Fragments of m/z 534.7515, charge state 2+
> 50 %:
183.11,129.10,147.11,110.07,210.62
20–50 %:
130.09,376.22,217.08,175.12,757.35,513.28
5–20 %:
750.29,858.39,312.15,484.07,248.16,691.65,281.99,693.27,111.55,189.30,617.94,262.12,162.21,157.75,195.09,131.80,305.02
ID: (pyro)-QVTDEHGATK 0.99
PTMs: cyclisation to pyroglutamate on the N-terminus
Molecular formula: C44H69N13O18
Error: +0.1 ppm
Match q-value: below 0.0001
Protein's organism: Bacillus subtilis
Neutral mass: 1067.488 Da
Assigned peaks:
y(1): 147.11
y(2): 248.16
y(4): 376.22
y(5): 513.28
y(7): 757.35
y(8): 858.39
b(3): 312.15
b(6): 693.27
b(7): 750.29
y(1)-H2O: 129.10
y(1)-NH3: 130.09
a(2): 183.11
HG internal: 195.09
TD internal: 217.08
immonium H: 110.07

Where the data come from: Organism(s): Bacillus subtilis subsp. subtilis str. 168. The digest was prepared with trypsin. Which instrument? Q Exactive.